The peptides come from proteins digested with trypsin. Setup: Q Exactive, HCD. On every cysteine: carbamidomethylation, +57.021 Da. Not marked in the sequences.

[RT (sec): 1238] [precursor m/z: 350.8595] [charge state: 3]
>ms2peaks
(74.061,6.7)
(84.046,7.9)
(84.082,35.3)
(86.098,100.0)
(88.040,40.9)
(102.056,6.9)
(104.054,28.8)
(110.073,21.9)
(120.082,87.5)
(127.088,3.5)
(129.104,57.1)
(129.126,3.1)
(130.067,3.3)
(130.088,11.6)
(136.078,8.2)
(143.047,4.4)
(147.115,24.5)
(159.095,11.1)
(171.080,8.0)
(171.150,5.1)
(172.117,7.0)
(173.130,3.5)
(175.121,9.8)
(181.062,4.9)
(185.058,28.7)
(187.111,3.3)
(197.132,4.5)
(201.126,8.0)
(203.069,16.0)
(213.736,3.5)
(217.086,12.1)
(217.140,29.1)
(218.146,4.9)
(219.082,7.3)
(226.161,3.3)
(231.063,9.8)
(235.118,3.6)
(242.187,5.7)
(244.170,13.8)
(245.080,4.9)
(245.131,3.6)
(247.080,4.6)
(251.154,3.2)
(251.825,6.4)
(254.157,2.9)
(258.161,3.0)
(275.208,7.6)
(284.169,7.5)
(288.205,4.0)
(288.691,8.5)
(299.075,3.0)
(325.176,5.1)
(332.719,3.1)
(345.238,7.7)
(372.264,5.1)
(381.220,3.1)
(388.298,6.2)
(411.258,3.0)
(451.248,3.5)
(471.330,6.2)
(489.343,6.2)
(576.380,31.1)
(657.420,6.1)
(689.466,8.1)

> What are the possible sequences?
DDMISTLKK
Reliability: confident

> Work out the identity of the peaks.
74.06 -> y1^2, 84.08 -> imm K-NH3, 86.10 -> imm L/I, 88.04 -> a1, 104.05 -> imm M, 129.10 -> y1-H2O, 130.09 -> y1-NH3, 147.12 -> y1, 203.07 -> a2, 231.06 -> b2, 275.21 -> y2, 288.69 -> y5^2, 345.24 -> y6^2, 388.30 -> y3, 471.33 -> y4-H2O, 489.34 -> y4, 576.38 -> y5, 689.47 -> y6

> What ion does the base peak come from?
mz=86.098; ion=imm L/I; description=the immonium ion of leucine or isoleucine

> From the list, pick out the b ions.
b2.

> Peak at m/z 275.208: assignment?
The ion at m/z 275.208 is y2, corresponding to the last 2 residues (KK), charge 1+.